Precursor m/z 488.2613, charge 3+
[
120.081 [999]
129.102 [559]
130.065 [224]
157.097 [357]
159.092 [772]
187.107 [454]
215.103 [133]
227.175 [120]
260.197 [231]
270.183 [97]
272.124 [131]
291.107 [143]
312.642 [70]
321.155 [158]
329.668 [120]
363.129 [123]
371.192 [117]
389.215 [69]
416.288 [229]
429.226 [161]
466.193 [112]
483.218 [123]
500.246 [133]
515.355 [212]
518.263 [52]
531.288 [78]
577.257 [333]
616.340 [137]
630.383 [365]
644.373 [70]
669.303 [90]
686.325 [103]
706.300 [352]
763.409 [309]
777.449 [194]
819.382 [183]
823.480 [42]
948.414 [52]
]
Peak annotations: 120.081 is imm. F, 129.102 is y1-H2O, 157.097 is VG internal, 159.092 is imm. W, 187.107 is DV-CO internal, 215.103 is DV internal, 260.197 is y2, 270.183 is GVI internal, 272.124 is DVG internal, 371.192 is DVGV internal, 416.288 is y4, 483.218 is b4-NH3, 500.246 is b4, 515.355 is y5, 630.383 is y6, 669.303 is b5-NH3, 686.325 is b5, 777.449 is y7, 948.414 is b7
Plausible peptides: {"KENQWFDVGVIK": 0.99}
PTMs: none
Calculated monoisotopic mass: 1461.7616 Da
Error: +0.3 ppm
Matched intensity: 65%
Bonds covered: 6 of 11
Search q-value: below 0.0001
Species: Mus musculus
Neutral mass: 1461.762 Da

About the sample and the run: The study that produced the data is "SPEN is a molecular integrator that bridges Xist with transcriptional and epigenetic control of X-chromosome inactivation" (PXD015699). Organism(s): Mus musculus. Experimental condition: material: nuclear extract; extract: GFP-trap immunoprecipitate. The proteins were cleaved with trypsin. Fragmentation: HCD; instrument: Q Exactive HF-X.